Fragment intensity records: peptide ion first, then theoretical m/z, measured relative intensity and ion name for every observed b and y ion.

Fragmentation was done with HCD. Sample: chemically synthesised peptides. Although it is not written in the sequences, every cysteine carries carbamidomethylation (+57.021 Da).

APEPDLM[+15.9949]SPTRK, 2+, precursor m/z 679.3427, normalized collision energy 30
147.113:20 "y1"
169.097:330 "b2"
298.140:390 "b3"
303.214:20 "y2"
424.737:50 "y7 2+"
482.250:20 "y8 2+"
501.314:70 "y4"
510.219:60 "b5"
530.776:999 "y9 2+"
588.346:90 "y5"
595.298:120 "y10 2+"
606.290:20 "b11 2+"
623.304:30 "b6"
643.824:430 "y11 2+"
735.382:100 "y6"
848.466:140 "y7"
963.493:60 "y8"
1060.546:879 "y9"
1189.588:200 "y10"

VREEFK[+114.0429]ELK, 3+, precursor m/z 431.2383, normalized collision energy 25
147.113:609 "y1"
256.177:100 "b2"
257.635:110 "b4 2+"
260.197:769 "y2"
316.192:60 "y4 2+"
331.169:30 "b5 2+"
385.219:140 "b3"
389.239:559 "y3"
389.727:140 "y5 2+"
452.238:210 "b6 2+"
514.262:999 "b4"
516.759:240 "b7 2+"
518.769:10 "y7 2+"
573.301:130 "b8 2+"
596.820:230 "y8 2+"
631.377:420 "y4"
661.330:410 "b5"
778.446:70 "y5"
903.468:30 "b6"
1032.511:60 "b7"

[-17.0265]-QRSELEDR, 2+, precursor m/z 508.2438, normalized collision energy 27
175.119:909 "y1"
268.140:270 "b2"
290.146:999 "y2"
355.172:50 "b3"
374.677:20 "y6 2+"
419.188:170 "y3"
484.215:180 "b4"
532.273:280 "y4"
597.299:100 "b5"
661.315:70 "y5"
726.342:629 "b6"
748.347:270 "y6"
841.369:589 "b7"

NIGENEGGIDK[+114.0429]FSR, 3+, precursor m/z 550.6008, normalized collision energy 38
175.119:250 "y1"
228.134:230 "b2"
262.151:360 "y2"
285.156:30 "b3"
326.182:20 "y4 2+"
383.696:40 "y5 2+"
409.219:639 "y3"
414.198:10 "b4"
440.238:60 "y6 2+"
468.749:40 "y7 2+"
497.259:50 "y8 2+"
561.781:30 "y9 2+"
651.357:629 "y4"
657.284:20 "b6"
766.384:899 "y5"
768.376:40 "y13 2+"
879.468:250 "y6"
936.490:430 "y7"
993.511:999 "y8"
1122.554:190 "y9"
1236.597:100 "y10"

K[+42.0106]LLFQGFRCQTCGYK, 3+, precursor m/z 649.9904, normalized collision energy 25
147.113:10 "y1"
284.197:140 "b2"
397.281:70 "b3"
638.782:70 "y10 2+"
702.811:100 "y11 2+"
776.345:380 "y12 2+"
832.887:999 "y13 2+"
889.429:170 "y14 2+"

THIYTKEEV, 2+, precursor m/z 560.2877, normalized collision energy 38
118.086:70 "y1"
239.114:999 "b2"
352.198:300 "b3"
437.227:30 "b7 2+"
501.748:10 "b8 2+"
504.266:150 "y4"
509.764:30 "y8 2+"
515.261:60 "b4"
605.314:70 "y5"
616.309:30 "b5"
768.377:70 "y6"
881.461:40 "y7"

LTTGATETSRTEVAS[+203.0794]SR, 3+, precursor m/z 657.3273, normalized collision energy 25
215.139:200 "b2"
444.245:20 "b5"
598.299:20 "y9 2+"
623.299:20 "y4"
648.823:70 "y10 2+"
713.344:80 "y11 2+"
722.368:20 "y5"
763.868:250 "y12 2+"
799.387:100 "y13 2+"
827.898:350 "y14 2+"
878.421:999 "y15 2+"
928.945:200 "y16 2+"

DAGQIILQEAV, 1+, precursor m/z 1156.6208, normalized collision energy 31
118.086:20 "y1"
187.071:150 "b2"
189.123:20 "y2"
244.093:70 "b3"
372.151:959 "b4"
446.225:30 "y4"
485.235:999 "b5"
559.309:40 "y5"
598.320:519 "b6"
711.404:120 "b7"
839.462:40 "b8"
968.505:110 "b9"
1039.542:20 "b10"

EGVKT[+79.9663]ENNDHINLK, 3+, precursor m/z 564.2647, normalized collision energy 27
147.113:999 "y1"
187.071:446 "b2"
244.166:108 "y4 2+"
260.197:261 "y2"
286.140:154 "b3"
312.695:814 "y5 2+"
370.208:292 "y6 2+"
374.240:323 "y3"
427.230:261 "y7 2+"
484.251:676 "y8 2+"
487.324:615 "y4"
548.773:523 "y9 2+"
602.735:384 "b10 2+"
624.383:569 "y5"
639.280:184 "y10 2+"
703.327:769 "y11 2+"
716.299:645 "b12 2+"
739.410:400 "y6"
752.861:261 "y12 2+"
772.841:753 "b13 2+"
781.372:430 "y13 2+"
853.453:215 "y7"